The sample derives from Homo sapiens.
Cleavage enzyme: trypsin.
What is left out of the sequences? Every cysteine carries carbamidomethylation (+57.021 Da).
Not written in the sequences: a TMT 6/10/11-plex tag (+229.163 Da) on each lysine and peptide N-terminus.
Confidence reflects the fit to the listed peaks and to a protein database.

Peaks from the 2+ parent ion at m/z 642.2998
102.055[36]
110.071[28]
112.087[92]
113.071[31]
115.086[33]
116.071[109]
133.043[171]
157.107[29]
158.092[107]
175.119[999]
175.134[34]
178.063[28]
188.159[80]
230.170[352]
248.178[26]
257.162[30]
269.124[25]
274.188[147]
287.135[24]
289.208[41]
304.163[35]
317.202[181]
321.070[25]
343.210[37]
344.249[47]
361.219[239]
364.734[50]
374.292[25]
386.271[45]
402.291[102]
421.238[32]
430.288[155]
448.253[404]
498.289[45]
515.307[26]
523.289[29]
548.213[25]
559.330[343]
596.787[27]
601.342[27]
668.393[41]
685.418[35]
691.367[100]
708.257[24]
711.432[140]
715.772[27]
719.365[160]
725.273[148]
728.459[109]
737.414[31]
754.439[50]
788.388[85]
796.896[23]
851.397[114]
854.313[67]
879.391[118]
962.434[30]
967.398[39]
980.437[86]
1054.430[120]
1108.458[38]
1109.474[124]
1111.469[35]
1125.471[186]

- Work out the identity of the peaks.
  - 175.119: y1 +R
- 304.163: y2 +E
- 725.273: y5 +CCT
- 854.313: y6 +E
- 967.398: y7 +I
- 317.202: b1 +S
- 430.288: b2 +I
- 559.330: b3 +E
- 719.365: b4 +C
- 879.391: b5 +C
- 980.437: b6 +T
- 1109.474: b7 +E
- 157.107: y1-H2O
- 158.092: y1-NH3
- 287.135: y2-NH3
- 548.213: y4-NH3
- 962.434: b6-H2O
- 289.208: a1
- 402.291: a2
- 691.367: a4
- 851.397: a5
- 321.070: int. CC
- 102.055: imm. E
- 112.087: imm. R-NH3
- 133.043: imm. C(cam)
- 230.170: whole tag

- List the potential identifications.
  {"SIECCTER": "99%"}

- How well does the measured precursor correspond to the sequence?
  Using the theoretical m/z of 642.2997, one obtains an error of +0.1 ppm.

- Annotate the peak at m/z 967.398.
  It is y7 at m/z 967.398: the last 7 residues (IECCTER), charge 1+.

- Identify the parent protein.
  Bone morphogenetic protein receptor type-1B (BMPR1B, O00238), residues 92 to 99.